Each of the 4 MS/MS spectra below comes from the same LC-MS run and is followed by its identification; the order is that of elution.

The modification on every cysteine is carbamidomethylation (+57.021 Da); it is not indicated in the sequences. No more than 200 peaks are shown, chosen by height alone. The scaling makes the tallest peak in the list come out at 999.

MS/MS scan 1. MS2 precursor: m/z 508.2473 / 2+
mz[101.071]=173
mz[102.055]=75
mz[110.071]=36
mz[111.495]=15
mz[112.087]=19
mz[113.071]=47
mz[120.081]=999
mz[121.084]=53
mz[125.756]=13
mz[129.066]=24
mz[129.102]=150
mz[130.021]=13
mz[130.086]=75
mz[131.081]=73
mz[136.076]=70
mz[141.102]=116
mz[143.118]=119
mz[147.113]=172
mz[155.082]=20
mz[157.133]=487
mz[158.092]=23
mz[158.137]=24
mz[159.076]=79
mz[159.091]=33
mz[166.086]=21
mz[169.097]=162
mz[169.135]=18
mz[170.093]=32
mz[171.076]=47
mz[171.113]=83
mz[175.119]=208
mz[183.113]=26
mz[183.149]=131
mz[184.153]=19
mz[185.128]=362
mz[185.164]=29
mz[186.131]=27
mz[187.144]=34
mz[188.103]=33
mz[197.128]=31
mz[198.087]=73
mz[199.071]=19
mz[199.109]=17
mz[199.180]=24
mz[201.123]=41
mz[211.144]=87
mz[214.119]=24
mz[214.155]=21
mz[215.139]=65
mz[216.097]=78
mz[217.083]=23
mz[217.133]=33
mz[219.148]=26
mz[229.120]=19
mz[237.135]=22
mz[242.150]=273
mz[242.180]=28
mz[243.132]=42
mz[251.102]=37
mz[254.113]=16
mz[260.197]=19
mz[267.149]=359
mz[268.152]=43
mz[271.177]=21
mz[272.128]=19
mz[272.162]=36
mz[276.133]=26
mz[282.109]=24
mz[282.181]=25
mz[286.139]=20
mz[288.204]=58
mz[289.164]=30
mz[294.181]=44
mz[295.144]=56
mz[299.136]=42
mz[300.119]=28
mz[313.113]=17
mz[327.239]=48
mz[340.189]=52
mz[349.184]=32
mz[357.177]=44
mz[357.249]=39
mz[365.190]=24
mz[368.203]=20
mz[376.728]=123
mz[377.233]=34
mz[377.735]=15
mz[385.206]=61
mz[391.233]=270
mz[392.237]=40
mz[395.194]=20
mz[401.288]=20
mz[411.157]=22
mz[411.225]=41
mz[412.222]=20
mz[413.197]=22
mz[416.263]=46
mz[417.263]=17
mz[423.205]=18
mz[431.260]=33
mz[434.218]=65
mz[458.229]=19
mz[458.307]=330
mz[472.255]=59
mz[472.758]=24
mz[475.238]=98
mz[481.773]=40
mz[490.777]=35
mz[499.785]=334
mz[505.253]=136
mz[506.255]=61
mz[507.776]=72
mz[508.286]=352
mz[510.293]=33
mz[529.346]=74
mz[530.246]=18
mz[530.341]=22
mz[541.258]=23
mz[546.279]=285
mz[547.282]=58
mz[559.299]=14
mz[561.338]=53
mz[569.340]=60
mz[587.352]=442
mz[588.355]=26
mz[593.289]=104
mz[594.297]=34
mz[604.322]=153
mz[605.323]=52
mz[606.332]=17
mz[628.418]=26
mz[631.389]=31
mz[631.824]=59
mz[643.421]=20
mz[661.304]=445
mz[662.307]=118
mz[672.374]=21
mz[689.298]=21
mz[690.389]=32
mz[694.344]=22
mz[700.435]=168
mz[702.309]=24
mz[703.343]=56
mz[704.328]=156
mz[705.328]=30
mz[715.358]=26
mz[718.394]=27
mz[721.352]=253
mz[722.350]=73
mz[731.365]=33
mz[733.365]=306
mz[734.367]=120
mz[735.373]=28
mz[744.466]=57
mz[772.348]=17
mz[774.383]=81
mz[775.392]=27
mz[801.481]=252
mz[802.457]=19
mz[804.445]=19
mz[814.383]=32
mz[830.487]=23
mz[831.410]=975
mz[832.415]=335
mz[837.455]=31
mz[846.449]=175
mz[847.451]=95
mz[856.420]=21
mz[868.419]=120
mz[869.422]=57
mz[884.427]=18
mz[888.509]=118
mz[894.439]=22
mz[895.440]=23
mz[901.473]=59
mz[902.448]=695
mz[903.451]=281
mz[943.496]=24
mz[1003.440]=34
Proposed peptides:
  FFQSDPFK: confident
Backbone bonds with an ion: 6 of 7
Matched peaks: 147.11 is y1 +K; 294.18 is y2 +F; 391.23 is y3 +P; 593.29 is y5 +SD; 721.35 is y6 +Q; 868.42 is y7 +F; 295.14 is b2 +FF; 423.21 is b3 +Q; 129.10 is y1-H2O; 130.09 is y1-NH3; 703.34 is y6-H2O; 704.33 is y6-NH3; 267.15 is a2; 282.11 is internal-SDP-H2O; 300.12 is internal-SDP; 101.07 is immonium Q; 120.08 is immonium F; 121.08 is immonium F iso1; 268.15 is a2 iso1; 392.24 is y3 iso1; 594.30 is y5 iso1; 705.33 is y6-NH3 iso1; 722.35 is y6 iso1; 869.42 is y7 iso1
Likely co-fragmented peptide: IAGLDAWNR [z=2] - 175.12 is y1; 185.13 is b2; 242.15 is b3; 289.16 is y2; 475.24 is y3; 546.28 is y4; 661.30 is y5; 831.41 is y7; 902.45 is y8

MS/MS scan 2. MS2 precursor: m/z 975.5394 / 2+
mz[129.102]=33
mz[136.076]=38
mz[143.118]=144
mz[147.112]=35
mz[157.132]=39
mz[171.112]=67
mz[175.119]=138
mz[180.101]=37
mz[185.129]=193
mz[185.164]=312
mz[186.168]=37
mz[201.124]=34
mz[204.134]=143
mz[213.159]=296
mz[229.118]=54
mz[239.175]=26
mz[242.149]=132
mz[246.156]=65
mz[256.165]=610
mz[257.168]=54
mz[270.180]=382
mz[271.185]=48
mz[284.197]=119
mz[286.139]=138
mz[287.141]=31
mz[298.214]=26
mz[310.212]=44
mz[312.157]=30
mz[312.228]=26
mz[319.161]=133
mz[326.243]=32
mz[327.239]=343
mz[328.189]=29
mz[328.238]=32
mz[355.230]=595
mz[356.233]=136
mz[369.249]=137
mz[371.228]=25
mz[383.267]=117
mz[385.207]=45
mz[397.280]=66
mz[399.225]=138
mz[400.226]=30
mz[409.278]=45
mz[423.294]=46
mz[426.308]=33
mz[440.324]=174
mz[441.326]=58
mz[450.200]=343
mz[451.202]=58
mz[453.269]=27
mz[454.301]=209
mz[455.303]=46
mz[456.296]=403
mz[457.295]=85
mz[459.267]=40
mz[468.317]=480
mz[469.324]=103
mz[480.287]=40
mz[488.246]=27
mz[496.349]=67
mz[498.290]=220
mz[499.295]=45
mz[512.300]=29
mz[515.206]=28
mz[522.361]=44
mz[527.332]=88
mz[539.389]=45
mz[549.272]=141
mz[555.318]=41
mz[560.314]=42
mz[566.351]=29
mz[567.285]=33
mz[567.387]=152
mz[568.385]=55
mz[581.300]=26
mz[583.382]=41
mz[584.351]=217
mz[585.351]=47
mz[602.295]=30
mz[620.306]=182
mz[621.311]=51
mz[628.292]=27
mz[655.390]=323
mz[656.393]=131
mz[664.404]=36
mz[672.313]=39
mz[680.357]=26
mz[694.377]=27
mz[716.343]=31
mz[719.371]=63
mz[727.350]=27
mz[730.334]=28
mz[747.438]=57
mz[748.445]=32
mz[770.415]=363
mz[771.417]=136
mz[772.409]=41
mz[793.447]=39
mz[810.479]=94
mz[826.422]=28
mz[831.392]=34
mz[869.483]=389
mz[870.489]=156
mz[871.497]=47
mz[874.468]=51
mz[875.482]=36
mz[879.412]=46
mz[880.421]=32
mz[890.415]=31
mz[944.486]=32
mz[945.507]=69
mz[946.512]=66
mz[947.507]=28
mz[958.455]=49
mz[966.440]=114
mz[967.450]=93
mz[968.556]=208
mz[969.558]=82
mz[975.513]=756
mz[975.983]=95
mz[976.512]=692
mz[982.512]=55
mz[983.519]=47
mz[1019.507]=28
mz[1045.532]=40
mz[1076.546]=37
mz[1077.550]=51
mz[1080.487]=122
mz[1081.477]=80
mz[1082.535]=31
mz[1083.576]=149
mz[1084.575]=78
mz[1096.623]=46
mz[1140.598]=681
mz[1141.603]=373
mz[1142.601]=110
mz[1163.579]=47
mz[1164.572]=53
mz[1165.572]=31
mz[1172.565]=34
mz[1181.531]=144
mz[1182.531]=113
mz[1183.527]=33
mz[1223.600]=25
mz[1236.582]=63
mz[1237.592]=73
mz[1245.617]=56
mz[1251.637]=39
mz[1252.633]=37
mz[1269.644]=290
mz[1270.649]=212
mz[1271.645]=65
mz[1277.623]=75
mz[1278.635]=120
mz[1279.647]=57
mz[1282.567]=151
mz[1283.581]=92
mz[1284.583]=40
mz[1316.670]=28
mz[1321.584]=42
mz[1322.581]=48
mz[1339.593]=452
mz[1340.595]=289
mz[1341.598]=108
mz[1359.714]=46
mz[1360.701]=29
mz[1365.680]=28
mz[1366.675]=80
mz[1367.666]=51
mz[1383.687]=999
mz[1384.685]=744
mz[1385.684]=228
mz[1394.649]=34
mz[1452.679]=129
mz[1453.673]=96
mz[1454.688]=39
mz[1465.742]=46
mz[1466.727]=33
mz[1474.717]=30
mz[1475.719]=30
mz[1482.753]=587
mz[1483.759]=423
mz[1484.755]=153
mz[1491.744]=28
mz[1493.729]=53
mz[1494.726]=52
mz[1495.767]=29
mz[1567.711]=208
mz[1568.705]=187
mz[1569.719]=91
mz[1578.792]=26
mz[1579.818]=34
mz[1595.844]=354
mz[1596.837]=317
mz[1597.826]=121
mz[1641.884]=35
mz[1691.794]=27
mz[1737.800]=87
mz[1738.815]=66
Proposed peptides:
  LAAVLVNEGDVVDAGAPIAR: confident
Backbone bonds with an ion: 17 of 19
Matched peaks: 175.12 is y1 +R; 246.16 is y2 +A; 456.30 is y4 +PI; 527.33 is y5 +A; 584.35 is y6 +G; 655.39 is y7 +A; 770.42 is y8 +D; 869.48 is y9 +V; 968.56 is y10 +V; 1083.58 is y11 +D; 1140.60 is y12 +G; 1269.64 is y13 +E; 1383.69 is y14 +N; 1482.75 is y15 +V; 1595.84 is y16 +L; 185.13 is b2 +LA; 256.17 is b3 +A; 355.23 is b4 +V; 468.32 is b5 +L; 567.39 is b6 +V; 810.48 is b8 +NE; 982.51 is b10 +GD; 1251.64 is y13-H2O; 1365.68 is y14-H2O; 1366.68 is y14-NH3; 1465.74 is y15-NH3; 1578.79 is y16-NH3; 874.47 is y18-H2O++; 664.40 is b7-NH3; 793.45 is b8-NH3; 157.13 is a2; 327.24 is a4; 440.32 is a5; 539.39 is a6; 143.12 is internal-AV-CO; 171.11 is internal-AV; 242.15 is internal-AAV; 284.20 is internal-AVL; 286.14 is internal-VDA; 312.23 is internal-VLV; 385.21 is internal-VVDA; 257.17 is b3 iso1; 287.14 is internal-VDA iso1; 356.23 is b4 iso1; 441.33 is a5 iso1; 457.30 is y4 iso1; 469.32 is b5 iso1; 568.39 is b6 iso1; 585.35 is y6 iso1; 656.39 is y7 iso1; 771.42 is y8 iso1; 969.56 is y10 iso1; 983.52 is b10 iso1; 1084.58 is y11 iso1; 1141.60 is y12 iso1; 1142.60 is y12 iso2; 1252.63 is y13-H2O iso1; 1270.65 is y13 iso1; 1271.65 is y13 iso2; 1384.69 is y14 iso1; 1385.68 is y14 iso2; 1483.76 is y15 iso1; 1484.76 is y15 iso2; 1596.84 is y16 iso1
Likely co-fragmented peptide: VIGIDLGTTNSCVAVMDGK [z=2] - 147.11 is y1; 204.13 is y2; 213.16 is b2; 270.18 is b3; 319.16 is y3; 383.27 is b4; 450.20 is y4; 498.29 is b5; 549.27 is y5; 620.31 is y6; 719.37 is y7; 870.49 is b9; 879.41 is y8; 966.44 is y9; 1080.49 is y10; 1181.53 is y11; 1339.59 is y13; 1452.68 is y14; 1567.71 is y15

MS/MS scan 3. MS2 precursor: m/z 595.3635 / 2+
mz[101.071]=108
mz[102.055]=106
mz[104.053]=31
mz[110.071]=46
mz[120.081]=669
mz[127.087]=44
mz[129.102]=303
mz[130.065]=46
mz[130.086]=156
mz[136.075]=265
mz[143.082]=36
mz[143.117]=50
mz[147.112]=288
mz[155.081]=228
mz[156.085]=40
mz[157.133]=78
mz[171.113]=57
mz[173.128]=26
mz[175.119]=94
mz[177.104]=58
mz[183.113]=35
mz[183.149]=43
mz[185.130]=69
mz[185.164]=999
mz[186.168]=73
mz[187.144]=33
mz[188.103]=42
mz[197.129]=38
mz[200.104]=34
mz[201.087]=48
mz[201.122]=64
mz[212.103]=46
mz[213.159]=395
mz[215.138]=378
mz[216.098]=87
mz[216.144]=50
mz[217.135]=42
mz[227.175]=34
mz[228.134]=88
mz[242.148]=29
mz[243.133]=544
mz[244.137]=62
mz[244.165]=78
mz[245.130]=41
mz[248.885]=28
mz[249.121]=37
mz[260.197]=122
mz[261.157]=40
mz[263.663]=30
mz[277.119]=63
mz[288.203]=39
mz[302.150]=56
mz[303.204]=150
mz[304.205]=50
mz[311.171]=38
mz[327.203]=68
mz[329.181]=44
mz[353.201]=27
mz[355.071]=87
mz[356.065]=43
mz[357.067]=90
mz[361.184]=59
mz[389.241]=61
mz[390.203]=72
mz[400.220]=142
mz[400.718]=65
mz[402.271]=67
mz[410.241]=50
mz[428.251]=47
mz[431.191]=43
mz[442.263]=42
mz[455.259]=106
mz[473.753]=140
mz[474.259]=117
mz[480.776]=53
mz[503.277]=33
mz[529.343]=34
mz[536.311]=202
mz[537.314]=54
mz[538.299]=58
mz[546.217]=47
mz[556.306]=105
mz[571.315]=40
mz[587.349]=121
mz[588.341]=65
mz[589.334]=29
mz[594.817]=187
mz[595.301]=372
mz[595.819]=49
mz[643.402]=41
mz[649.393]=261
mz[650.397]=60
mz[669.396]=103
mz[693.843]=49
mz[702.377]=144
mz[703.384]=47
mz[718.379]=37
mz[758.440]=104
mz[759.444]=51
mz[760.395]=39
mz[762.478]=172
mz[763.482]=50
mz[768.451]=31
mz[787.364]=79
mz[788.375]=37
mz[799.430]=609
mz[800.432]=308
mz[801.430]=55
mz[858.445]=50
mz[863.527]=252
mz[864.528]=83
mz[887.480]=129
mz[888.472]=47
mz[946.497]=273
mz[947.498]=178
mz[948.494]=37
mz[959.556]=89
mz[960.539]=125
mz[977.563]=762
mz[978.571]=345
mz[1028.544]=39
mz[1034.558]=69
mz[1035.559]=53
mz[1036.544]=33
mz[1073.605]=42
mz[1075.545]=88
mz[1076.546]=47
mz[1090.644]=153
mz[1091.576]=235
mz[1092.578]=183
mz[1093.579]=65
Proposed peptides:
  VLNTLLFELK: confident
Backbone bonds with an ion: 9 of 9
Matched peaks: 147.11 is y1 +K; 260.20 is y2 +L; 389.24 is y3 +E; 536.31 is y4 +F; 649.39 is y5 +L; 762.48 is y6 +L; 863.53 is y7 +T; 977.56 is y8 +N; 1090.64 is y9 +L; 213.16 is b2 +VL; 327.20 is b3 +N; 428.25 is b4 +T; 129.10 is y1-H2O; 130.09 is y1-NH3; 959.56 is y8-H2O; 960.54 is y8-NH3; 480.78 is y8-NH3++; 410.24 is b4-H2O; 185.16 is a2; 187.14 is internal-TL-CO; 188.10 is internal-NT-CO; 197.13 is internal-TL-H2O; 215.14 is internal-TL; 216.10 is internal-NT; 227.18 is internal-LL; 228.13 is internal-LN; 277.12 is internal-FE; 311.17 is internal-LNT-H2O; 329.18 is internal-LNT; 102.06 is immonium E; 120.08 is immonium F; 186.17 is a2 iso1; 216.14 is internal-TL iso1; 537.31 is y4 iso1; 650.40 is y5 iso1; 763.48 is y6 iso1; 864.53 is y7 iso1; 978.57 is y8 iso1
Likely co-fragmented peptide: LEFPDLLGER [z=2] - 175.12 is y1; 243.13 is b2; 361.18 is y3; 390.20 is b3; 587.35 is y5; 702.38 is y6; 799.43 is y7; 946.50 is y8; 1075.55 is y9

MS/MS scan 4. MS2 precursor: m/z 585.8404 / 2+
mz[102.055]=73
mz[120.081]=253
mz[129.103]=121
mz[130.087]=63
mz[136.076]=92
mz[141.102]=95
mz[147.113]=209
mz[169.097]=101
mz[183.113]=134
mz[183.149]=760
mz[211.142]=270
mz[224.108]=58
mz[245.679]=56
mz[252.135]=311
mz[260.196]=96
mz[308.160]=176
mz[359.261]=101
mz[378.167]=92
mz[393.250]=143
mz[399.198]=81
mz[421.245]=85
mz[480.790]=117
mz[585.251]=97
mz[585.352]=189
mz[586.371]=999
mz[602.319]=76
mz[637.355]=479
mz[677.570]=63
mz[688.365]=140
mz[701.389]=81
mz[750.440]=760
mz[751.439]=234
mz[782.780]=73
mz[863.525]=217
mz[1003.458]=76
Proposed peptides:
  [-17.0265]-QVPIIYDVLK: confident
Backbone bonds with an ion: 7 of 9
Matched peaks: 147.11 is y1 +K; 260.20 is y2 +L; 359.26 is y3 +V; 637.36 is y5 +YD; 750.44 is y6 +I; 863.53 is y7 +I; 480.79 is y8++ +P; 308.16 is b3 +[-17.0265]-QVP; 421.25 is b4 +I; 129.10 is y1-H2O; 130.09 is y1-NH3; 183.11 is a2; 393.25 is a4; 183.15 is internal-PI-CO; 211.14 is internal-PI; 378.17 is internal-YDV; 602.32 is internal-PIIYD; 701.39 is internal-PIIYDV; 136.08 is immonium Y; 751.44 is y6 iso1

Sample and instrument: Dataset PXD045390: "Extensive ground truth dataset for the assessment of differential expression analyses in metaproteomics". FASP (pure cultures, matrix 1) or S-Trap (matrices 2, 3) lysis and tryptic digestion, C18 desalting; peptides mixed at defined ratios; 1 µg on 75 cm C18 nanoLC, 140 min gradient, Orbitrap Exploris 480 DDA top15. Digestion: trypsin. The instrument was Orbitrap Exploris 480, and the fragmentation method was HCD.